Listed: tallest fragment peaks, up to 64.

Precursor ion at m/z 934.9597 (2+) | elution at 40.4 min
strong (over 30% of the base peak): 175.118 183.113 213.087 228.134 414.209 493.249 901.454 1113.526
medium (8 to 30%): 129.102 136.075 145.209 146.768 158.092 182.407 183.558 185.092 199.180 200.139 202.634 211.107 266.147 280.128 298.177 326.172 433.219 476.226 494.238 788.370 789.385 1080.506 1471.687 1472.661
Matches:
1) LNIGPSSSPDIYNPE(-h2o)AGR, probability 35%
Annotated peaks: {"b2": 228.134, "y5-H2O": 493.249, "y4": 414.209, "internal PD": 213.087, "y8": 901.454, "y1": 175.118, "y10": 1113.526, "y5-NH3": 494.238, "a2": 200.139, "internal PS": 185.092, "Imm-Y": 136.075, "b2-NH3": 211.107, "y1-NH3": 158.092, "y7": 788.370, "y14": 1471.687, "internal PDI": 326.172, "internal PE(-h2o)A": 280.128}

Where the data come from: Protein digestion was performed with trypsin. Ion dissociation was performed by HCD.